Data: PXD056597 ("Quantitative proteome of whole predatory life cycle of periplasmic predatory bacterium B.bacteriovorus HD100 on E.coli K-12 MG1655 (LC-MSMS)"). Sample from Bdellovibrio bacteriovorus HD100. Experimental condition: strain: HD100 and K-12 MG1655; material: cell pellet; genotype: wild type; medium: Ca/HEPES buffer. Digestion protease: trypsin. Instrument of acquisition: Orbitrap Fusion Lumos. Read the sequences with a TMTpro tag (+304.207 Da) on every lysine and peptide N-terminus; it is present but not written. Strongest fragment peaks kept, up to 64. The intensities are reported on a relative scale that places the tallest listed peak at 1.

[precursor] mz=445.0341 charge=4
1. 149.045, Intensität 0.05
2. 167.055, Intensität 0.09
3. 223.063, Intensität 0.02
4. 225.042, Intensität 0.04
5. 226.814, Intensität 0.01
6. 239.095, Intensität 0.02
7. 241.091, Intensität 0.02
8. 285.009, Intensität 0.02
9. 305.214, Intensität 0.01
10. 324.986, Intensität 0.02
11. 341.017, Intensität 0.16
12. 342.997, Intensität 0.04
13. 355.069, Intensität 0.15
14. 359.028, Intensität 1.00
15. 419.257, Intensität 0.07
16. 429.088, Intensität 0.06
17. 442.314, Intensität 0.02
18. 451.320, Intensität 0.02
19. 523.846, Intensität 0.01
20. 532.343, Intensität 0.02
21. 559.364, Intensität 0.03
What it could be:
1. NIQAYKK (prob. 90%)
Chemical formula: C63[13C]21H140N14[15N]6O20 | Calculated mass: 1776.1079 Da | Precursor mass error: -0.4 ppm | Explained intensity: 9% | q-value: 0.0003 | Precursor neutral mass: 1776.107 Da
Identified fragments:
305.21,tag ion
419.26,b1
442.31,y2 2+
451.32,y1
523.85,y3 2+
532.34,b2
559.36,y4 2+